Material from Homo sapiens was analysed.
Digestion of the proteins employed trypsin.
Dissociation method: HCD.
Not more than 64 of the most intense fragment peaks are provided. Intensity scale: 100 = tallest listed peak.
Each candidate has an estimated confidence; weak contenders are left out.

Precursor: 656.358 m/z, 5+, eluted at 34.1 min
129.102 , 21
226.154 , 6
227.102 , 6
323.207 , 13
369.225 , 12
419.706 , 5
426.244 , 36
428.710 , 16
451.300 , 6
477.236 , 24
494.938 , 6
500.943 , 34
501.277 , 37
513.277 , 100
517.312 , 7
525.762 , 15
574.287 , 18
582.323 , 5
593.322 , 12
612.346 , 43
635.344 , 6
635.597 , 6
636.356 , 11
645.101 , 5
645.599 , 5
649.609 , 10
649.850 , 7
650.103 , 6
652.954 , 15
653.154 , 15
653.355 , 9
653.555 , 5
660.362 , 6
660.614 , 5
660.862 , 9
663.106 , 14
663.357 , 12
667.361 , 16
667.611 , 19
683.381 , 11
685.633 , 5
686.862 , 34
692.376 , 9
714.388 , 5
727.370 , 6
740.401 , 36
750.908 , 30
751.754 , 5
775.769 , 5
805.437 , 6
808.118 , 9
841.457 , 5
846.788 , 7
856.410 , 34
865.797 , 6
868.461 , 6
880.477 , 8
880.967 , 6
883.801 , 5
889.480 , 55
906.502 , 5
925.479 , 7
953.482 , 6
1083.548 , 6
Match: RESKPEEPPPPKKPALDKGLGTGQGAVSGPPR, secure
Chemical formula: C143H237N43O45
Protein match: Menin (MEN1, O00255)
Species: Homo sapiens
Precursor neutral mass: 3276.754 Da
Assignments:
369.225 → y3
426.244 → y4
513.277 → y5
612.346 → y6
683.381 → y7
740.401 → y8
868.461 → y9
925.479 → y10
1083.548 → y12
805.437 → y17²⁺
889.480 → y19²⁺
593.322 → y19³⁺
775.769 → y24³⁺
808.118 → y25³⁺
501.277 → b4
727.370 → b6
856.410 → b7
428.710 → b7²⁺
477.236 → b8²⁺
525.762 → b9²⁺
574.287 → b10²⁺
686.862 → b12²⁺
750.908 → b13²⁺
500.943 → b13³⁺
846.788 → b24³⁺
865.797 → b25³⁺
880.477 → y19-H2O²⁺
880.967 → y19-NH3²⁺
419.706 → b7-H2O²⁺
652.954 → p-NH3⁵⁺
226.154 → int KP
227.102 → int PE
323.207 → int PPK
451.300 → int PPKK
517.312 → int PPPPK
582.323 → int PALDKG
653.154 → p-NH3⁵⁺+i
653.355 → p-NH3⁵⁺+2i
653.555 → p-NH3⁵⁺+3i